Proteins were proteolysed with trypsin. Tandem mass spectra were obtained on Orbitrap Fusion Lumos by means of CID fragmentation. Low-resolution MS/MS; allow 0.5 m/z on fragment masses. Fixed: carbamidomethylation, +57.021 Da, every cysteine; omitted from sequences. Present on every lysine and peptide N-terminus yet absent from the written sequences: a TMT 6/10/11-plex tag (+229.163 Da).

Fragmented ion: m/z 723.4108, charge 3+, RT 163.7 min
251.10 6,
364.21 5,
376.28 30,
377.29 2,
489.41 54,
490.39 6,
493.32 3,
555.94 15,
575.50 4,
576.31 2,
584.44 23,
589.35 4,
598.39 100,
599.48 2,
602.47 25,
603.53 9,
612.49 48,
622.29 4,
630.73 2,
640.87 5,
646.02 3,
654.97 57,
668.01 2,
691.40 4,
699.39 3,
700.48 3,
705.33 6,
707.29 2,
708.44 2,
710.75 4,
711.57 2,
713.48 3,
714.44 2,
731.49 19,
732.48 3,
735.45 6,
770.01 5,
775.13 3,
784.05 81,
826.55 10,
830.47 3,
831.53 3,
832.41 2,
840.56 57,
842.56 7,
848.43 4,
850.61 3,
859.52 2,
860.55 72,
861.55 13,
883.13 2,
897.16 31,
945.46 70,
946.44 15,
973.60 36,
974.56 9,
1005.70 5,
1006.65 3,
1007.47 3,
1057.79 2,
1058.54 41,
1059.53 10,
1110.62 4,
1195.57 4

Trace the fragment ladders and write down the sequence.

With m/z 723.4108 and charge 3+, the precursor has a neutral mass of 2167.211 Da.

Stepping through the y ions from the C-terminus, beginning from water plus a proton (19.018):
y1 376.28: +357.26 = K(+229.16)
y2 489.41: +113.13 = L/I
y3 602.47: +113.06 = L/I
y4 731.49: +129.02 = E
y5 860.55: +129.06 = E
y6 973.60: +113.05 = L/I
y7 1110.62: +137.02 = H
Subtracting the last y ion from MH+: 1057.60 = a gap, left open

b ladder, read from the N-terminal end, beginning with a proton (1.007):
b(n) 699.39: +698.38 = a gap, left open
b(n) 830.47: +131.08 = M
b(n) 945.46: +114.99 = D
b(n) 1058.54: +113.08 = L/I
b(n) 1195.57: +137.03 = H

Result: (698.38 Da)MDLHLEELLK, incomplete where a mass is shown. Any L could be I.

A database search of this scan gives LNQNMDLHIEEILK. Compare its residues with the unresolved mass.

(tmt)-LNQN accounts for the 698.38 gap (calc. 698.391).
The whole peptide comes to 2167.208 Da, against 2167.211 measured.

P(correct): 99%
Identified fragments: 376.28 is y1; 377.29 is y1 M+1; 489.41 is y2; 490.39 is y2 M+1; 555.94 is y7^2; 584.44 is y3-18; 598.39 is b8^2; 602.47 is y3; 603.53 is y3 M+1; 612.49 is y8^2; 654.97 is b9^2; 699.39 is b4; 713.48 is y4-18; 731.49 is y4; 732.48 is y4 M+1; 735.45 is y10^2; 784.05 is b11^2; 830.47 is b5; 840.56 is b12^2; 842.56 is y5-18; 860.55 is y5; 861.55 is y5 M+1; 897.16 is b13^2; 945.46 is b6; 946.44 is b6 M+1; 973.60 is y6; 974.56 is y6 M+1; 1058.54 is b7; 1059.53 is b7 M+1; 1110.62 is y7; 1195.57 is b8